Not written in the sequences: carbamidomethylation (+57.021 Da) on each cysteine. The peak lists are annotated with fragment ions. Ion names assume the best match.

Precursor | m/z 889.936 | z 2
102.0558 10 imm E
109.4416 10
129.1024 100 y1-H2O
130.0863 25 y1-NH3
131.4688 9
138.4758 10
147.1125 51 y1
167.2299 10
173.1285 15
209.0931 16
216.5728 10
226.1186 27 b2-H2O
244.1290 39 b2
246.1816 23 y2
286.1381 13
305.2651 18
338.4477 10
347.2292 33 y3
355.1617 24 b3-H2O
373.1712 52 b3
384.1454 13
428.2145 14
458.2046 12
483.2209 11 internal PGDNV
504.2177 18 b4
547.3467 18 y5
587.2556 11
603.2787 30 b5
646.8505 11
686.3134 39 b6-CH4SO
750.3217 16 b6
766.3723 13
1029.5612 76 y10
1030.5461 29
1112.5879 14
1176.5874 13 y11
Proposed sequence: DKEMVM[Oxidation]PGDNVSITVK
Assignment confidence: 0.99
Next best: none
Molecular formula: C74H127N19O27S2; Calculated monoisotopic mass: 1777.8590 Da; Share of listed intensity explained: 72%; Bonds covered: 9 of 15; Protein's organism: Cupriavidus necator; Neutral mass: 1777.857 Da

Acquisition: In terms of species, the sample is from Cupriavidus necator H16. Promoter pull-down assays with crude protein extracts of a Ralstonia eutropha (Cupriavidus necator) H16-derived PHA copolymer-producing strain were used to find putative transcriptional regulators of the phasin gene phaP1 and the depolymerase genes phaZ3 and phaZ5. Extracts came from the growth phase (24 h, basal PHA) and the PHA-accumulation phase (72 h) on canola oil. Sample details: strain: Re2058/pCB113 (derived from H16); material: promoter pull-down eluate from crude protein extract; medium: mineral salts medium with canola oil and urea; treatment: promoter DNA pull-down. Proteins were cut into peptides with trypsin. The peptides were measured on Q Exactive HF. Charge deconvolution was applied to those fragments whose charge was readable.